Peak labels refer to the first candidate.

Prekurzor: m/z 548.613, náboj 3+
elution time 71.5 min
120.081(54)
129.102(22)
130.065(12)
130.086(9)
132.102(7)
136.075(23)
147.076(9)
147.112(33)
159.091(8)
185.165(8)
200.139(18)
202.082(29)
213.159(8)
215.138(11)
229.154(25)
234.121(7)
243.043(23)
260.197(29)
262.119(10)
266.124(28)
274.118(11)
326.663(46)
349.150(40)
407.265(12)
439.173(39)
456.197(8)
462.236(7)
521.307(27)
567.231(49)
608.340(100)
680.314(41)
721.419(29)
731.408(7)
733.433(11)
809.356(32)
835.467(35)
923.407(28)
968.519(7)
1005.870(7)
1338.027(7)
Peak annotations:
mz,ion
147.11,y1 +K
260.20,y2 +I
407.27,y3 +F
521.31,y4 +N
608.34,y5 +S
721.42,y6 +L
835.47,y7 +N
439.17,b3 +N[+0.9840]WH
567.23,b4 +Q
680.31,b5 +L
809.36,b6 +E
923.41,b7 +N
129.10,y1-H2O
130.09,y1-NH3
274.12,a2
202.08,internal SN
262.12,internal NF
266.12,internal HQ
349.15,internal SNF
462.24,internal LSNF
120.08,Imm-F
159.09,Imm-W
Ranking:
* N[+0.9840]WHQLENLSNFIK	0.95
Monoisotopic mass: 1642.8104 Da
Intensity explained: 73%
Taxon: Homo sapiens
Precursor neutral mass: 1642.817 Da
Stretches of unproven order: N1-H3

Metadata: Sample species: Homo sapiens. Recorded for this sample: strain: HCA2-hTert; material: primary fibroblasts; genotype: ATG7 knockout; treatment: heavy SILAC labeling (13C6 Arg, 13C6 Lys); time: 6 days of labeling; medium: SILAC MEM with 15% dialyzed FBS; setting: confluent quiescent culture. Precursor fragmentation: HCD.